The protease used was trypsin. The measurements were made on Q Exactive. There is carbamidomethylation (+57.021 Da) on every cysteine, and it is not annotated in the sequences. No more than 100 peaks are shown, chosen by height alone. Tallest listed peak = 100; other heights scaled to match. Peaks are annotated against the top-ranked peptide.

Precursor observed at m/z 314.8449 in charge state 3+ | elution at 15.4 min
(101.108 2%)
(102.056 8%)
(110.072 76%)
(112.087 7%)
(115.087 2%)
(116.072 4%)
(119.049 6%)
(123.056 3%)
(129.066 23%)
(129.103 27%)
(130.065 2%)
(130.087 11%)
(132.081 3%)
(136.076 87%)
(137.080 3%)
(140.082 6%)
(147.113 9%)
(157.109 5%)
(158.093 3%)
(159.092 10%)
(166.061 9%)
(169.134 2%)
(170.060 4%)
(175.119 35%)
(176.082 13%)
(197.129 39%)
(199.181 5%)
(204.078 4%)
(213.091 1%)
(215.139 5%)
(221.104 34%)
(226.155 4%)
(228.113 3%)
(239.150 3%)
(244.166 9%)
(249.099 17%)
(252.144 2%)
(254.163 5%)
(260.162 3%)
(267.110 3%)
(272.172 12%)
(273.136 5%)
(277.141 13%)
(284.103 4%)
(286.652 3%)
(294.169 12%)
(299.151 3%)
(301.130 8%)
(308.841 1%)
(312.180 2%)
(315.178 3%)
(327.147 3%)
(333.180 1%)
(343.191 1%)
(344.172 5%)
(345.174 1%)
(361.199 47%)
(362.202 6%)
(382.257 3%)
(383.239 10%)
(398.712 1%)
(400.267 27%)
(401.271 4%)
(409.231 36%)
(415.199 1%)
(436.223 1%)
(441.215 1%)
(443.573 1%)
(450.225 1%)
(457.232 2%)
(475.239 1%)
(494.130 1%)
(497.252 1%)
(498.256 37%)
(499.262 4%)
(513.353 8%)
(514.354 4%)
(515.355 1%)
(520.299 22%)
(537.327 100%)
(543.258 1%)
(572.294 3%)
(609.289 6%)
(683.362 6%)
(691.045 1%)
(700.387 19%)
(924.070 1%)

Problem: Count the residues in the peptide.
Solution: Its length is 7 residues.

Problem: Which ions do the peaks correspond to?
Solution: y1 +K = 147.113 | y2 +P = 244.166 | y3 +R = 400.267 | y4 +H = 537.327 | y5 +Y = 700.387 | b4 = 543.258 | b6^2 +RP = 398.712 | y1-H2O = 129.103 | y1-NH3 = 130.087 | y2-H2O = 226.155 | y3-H2O = 382.257 | y3-NH3 = 383.239 | y4-NH3 = 520.299 | y5-NH3 = 683.362 | a1 = 102.056 | a2 = 215.139 | parent-H2O^3 = 308.841 | RP internal = 254.163 | YH-CO internal = 273.136 | HR internal = 294.169 | YH internal = 301.130 | YHR internal = 457.232 | immonium K = 101.108 | immonium H = 110.072 | immonium R-NH3 = 112.087 | immonium Y = 136.076 | immonium Y M+1 = 137.080 | y3 M+1 = 401.271

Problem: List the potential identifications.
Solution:
* EIYHRPK (99%)